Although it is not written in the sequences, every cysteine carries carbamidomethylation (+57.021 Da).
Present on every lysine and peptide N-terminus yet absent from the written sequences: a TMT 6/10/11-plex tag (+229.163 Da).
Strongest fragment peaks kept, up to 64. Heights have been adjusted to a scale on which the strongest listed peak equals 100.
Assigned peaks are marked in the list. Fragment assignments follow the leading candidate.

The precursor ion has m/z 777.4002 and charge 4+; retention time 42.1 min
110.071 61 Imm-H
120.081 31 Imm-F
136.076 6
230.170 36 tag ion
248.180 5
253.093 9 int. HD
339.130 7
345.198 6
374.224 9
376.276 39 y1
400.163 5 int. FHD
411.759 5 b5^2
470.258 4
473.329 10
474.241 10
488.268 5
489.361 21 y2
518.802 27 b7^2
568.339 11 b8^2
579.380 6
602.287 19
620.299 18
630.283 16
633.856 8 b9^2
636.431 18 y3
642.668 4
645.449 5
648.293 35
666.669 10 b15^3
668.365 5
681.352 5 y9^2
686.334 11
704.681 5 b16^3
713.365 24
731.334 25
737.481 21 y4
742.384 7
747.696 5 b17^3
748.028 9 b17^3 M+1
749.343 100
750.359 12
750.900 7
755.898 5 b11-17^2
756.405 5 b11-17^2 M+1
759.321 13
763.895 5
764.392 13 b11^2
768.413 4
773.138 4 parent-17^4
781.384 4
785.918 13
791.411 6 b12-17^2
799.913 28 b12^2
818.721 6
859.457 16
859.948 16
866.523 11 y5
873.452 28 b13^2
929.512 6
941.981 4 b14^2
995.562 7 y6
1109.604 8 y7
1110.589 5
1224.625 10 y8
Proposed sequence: LVRP[Oxidation]E[Dehydrated]VDVMCTAFHDNEETFLK
Match confidence: probable, 90%
Also possible: n/a
Calculated mass: 3105.5669 Da
Bond coverage: 15 of 21
Neutral mass: 3105.572 Da
Stretches of unproven order: L1-E5, V6-D7, C10-T11

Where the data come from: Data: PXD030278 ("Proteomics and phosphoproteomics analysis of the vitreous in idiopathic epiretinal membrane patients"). Biological source: Homo sapiens. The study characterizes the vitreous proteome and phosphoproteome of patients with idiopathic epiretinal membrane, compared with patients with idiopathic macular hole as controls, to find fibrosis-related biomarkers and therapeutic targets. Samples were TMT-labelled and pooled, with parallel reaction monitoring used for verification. Recorded for this sample: material: vitreous humor. Cleaved with trypsin. Note that the data were acquired on Orbitrap Exploris 480 with HCD fragmentation.